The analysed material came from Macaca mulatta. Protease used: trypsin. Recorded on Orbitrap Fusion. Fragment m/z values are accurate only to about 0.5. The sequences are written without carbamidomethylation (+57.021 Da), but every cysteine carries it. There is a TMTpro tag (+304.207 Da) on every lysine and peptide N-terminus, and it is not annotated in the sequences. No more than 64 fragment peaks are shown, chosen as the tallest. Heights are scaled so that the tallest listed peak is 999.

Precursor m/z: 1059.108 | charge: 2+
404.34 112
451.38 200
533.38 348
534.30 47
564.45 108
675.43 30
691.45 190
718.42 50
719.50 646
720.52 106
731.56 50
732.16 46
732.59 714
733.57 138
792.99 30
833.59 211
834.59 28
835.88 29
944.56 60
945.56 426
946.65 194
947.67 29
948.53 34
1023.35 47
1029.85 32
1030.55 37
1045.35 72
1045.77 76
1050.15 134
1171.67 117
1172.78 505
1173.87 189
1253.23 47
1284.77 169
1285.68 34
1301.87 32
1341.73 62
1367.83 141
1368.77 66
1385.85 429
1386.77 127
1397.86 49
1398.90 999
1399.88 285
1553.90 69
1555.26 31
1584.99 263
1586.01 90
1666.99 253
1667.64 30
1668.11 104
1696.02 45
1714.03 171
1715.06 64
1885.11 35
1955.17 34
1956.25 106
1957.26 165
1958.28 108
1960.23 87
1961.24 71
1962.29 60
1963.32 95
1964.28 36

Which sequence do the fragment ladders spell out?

A neutral mass of 2116.201 Da follows from the precursor at m/z 1059.108 with charge 2+.

Stepping through the y ions from the C-terminus, beginning from water plus a proton (19.018):
y1 451.38: +432.36 = K(+304.21)
y2 564.45: +113.07 = L/I
y4 732.59: +168.14 = perhaps A + P (order unknown)
y5 833.59: +101.00 = T
y ion 1172.78: +339.19 = a gap, left open
y ion 1301.87: +129.09 = E
y ion 1398.90: +97.03 = P
y ion 1584.99: +186.09 = W
y ion 1714.03: +129.04 = E
Subtracting the last y ion from MH+: 403.18 = V with the terminal +304.21

b series, read from the N-terminus, starting from a proton (1.007):
b1 404.34: +403.33 = V with the terminal +304.21
b2 533.38: +129.04 = E
b3 719.50: +186.12 = W
b5 945.56: +226.06 = perhaps E + P, or L/I + L/I (order unknown)
b7 1171.67: +226.11 = perhaps E + P, or L/I + L/I (order unknown)
b8 1284.77: +113.10 = L/I
b9 1385.85: +101.08 = T
b11 1553.90: +168.05 = perhaps A + P (order unknown)
b12 1666.99: +113.09 = L/I
Final b -> MH+ less water: 432.21 = K(+304.21)

From these steps alone: VEWPE{226.11}LT{168.05}LK. L stands for leucine or isoleucine, which have the same mass.

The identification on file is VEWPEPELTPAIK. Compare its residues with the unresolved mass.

Gap 226.11 -> PE (226.095)
Gap 168.05 -> PA (168.090)
Whole peptide: calculated 2116.207 Da, measured 2116.201.

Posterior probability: 99%
Assignments: 1398.90 -> y10, 732.59 -> y4, 719.50 -> b3, 1172.78 -> y8, 1385.85 -> b9, 945.56 -> b5, 533.38 -> b2, 1399.88 -> y10 M+1, 1584.99 -> y11, 1666.99 -> b12, 833.59 -> y5, 451.38 -> y1, 691.45 -> a3, 1173.87 -> y8 M+1, 1714.03 -> y12, 1284.77 -> b8, 1367.83 -> b9-18, 733.57 -> y4 M+1, 1050.15 -> precursor-18^2, 1386.77 -> b9 M+1, 1171.67 -> b7, 404.34 -> b1, 564.45 -> y2, 720.52 -> b3 M+1, 1586.01 -> y11 M+1, 1553.90 -> b11, 1368.77 -> b9-18 M+1, 1715.06 -> y12 M+1, 534.30 -> b2 M+1, 1696.02 -> y12-18, 1285.68 -> b8 M+1, 1301.87 -> y9, 792.99 -> y11^2, 834.59 -> y5 M+1